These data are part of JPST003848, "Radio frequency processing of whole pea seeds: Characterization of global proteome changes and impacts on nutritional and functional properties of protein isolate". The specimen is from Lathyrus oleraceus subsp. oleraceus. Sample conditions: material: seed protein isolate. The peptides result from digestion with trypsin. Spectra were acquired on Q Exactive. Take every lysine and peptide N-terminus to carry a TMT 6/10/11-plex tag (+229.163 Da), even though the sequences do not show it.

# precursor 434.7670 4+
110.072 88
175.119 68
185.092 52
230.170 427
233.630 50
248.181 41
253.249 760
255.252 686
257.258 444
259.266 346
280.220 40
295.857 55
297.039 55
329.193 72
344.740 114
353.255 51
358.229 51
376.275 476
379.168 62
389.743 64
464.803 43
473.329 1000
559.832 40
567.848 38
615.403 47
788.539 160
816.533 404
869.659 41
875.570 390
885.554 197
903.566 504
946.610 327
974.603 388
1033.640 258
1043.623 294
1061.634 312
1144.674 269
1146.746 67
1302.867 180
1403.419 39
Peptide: KTQSASTTPK [99%]
Modified residues: only the fixed ones
Molecular formula: C67[13C]12H137N16[15N]3O23
Cleavages seen: 7 of 9
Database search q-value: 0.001
Source protein: Histone H2A (KIW84_057372, A0A9D4X0V2)
Residues: 151-160
Order taken from the database: K1-T2
Fragment annotation:
110.072 88 <?>
175.119 68 <?>
185.092 52 <?>
230.170 427 <tag ion>
233.630 50 <?>
248.181 41 <?>
253.249 760 <?>
255.252 686 <?>
257.258 444 <?>
259.266 346 <?>
280.220 40 <?>
295.857 55 <?>
297.039 55 <?>
329.193 72 <?>
344.740 114 <b2++>
353.255 51 <?>
358.229 51 <?>
376.275 476 <y1>
379.168 62 <?>
389.743 64 <?>
464.803 43 <?>
473.329 1000 <y2>
559.832 40 <?>
567.848 38 <?>
615.403 47 <?>
788.539 160 <a3>
816.533 404 <b3>
869.659 41 <?>
875.570 390 <a4>
885.554 197 <b4-H2O>
903.566 504 <b4>
946.610 327 <a5>
974.603 388 <b5>
1033.640 258 <a6>
1043.623 294 <b6-H2O>
1061.634 312 <b6>
1144.674 269 <b7-H2O>
1146.746 67 <?>
1302.867 180 <?>
1403.419 39 <?>